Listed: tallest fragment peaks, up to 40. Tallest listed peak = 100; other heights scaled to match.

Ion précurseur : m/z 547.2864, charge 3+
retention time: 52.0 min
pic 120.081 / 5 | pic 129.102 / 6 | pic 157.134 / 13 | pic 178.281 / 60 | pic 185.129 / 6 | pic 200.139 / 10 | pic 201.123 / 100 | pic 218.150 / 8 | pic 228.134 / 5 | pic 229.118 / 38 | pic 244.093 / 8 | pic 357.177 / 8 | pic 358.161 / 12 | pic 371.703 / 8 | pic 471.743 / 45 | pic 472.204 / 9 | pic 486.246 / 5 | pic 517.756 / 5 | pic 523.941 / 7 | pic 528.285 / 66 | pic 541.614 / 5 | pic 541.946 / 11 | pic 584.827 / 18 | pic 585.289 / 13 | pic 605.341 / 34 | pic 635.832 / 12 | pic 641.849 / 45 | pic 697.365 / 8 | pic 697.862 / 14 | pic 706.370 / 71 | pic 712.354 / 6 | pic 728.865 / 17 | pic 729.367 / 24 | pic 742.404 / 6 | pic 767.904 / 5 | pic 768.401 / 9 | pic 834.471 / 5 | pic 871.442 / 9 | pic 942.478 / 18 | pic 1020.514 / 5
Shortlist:
#1 DLENIIAEHPLYGR [very strong]
PTMs: none; Bond coverage: 8 of 13; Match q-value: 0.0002; Protein match: Isoleucine--tRNA ligase (ileS, Q45477); Location: 291-304; Observed mass: 1638.837 Da
Explained peaks:
mz,ion
201.12,a2
706.37,y12(2+)
528.29,y9(2+)
641.85,y11(2+)
471.74,y8(2+)
229.12,b2
605.34,y5
942.48,y8
584.83,y10(2+)
697.86,y12-NH3(2+)
157.13,IA-CO internal
585.29,b5
358.16,b3
200.14,NI-CO internal
472.20,b4
871.44,y7
357.18,LEN internal
697.37,y12-H2O(2+)
244.09,EN internal
371.70,y6(2+)
185.13,IA internal
742.40,y6
228.13,NI internal
541.61,precursor-NH3(3+)

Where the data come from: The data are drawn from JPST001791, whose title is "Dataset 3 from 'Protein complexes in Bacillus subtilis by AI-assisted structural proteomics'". Species of origin: Bacillus subtilis subsp. subtilis str. 168. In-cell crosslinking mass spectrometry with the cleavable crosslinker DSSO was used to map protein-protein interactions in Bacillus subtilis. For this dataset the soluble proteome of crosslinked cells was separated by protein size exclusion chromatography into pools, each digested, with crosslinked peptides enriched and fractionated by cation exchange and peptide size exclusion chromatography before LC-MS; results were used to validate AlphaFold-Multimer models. Protease used: trypsin. Acquisition instrument: Orbitrap Fusion Lumos.